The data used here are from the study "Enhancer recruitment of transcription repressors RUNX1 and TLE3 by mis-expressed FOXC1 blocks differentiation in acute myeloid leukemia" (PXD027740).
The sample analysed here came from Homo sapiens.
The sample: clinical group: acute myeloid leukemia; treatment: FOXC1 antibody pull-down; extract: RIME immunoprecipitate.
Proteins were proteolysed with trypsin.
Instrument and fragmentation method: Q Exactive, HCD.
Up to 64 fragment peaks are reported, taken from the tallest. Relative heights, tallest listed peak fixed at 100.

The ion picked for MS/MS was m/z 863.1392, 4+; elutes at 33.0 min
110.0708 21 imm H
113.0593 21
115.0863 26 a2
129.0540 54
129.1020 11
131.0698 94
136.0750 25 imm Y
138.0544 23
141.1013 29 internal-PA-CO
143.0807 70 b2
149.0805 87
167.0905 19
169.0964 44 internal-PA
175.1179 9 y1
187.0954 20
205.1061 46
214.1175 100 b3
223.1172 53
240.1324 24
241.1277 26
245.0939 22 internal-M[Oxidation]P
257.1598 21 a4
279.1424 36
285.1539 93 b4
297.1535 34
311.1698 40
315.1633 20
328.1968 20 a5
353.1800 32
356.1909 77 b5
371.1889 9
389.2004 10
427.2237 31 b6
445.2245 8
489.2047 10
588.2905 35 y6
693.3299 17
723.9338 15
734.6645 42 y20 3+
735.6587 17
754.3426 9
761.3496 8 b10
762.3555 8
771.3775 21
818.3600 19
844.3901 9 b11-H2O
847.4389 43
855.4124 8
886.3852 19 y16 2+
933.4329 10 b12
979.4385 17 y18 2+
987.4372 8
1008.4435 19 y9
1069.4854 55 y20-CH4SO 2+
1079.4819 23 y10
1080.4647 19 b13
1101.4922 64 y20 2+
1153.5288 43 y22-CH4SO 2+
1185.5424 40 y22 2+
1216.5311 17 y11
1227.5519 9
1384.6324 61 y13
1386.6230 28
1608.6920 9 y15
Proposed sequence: AAAAAAGGGYTAM[Oxidation]PAPM[Oxidation]SVYSHPAHAEQYPGGMAR
Estimated confidence: almost certain, 99%
Competing matches: none
Mods: oxidation on M13 and oxidation on M17
Error: -3.2 ppm
Share of listed intensity explained: 55%
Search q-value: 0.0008
Neutral mass: 3448.528 Da
Stretches of unproven order: G7-Y10, T11-A12, P14-A15, P16-M17, S18-V19, S21-H22, P23-A24, E27-Y29, P30-A34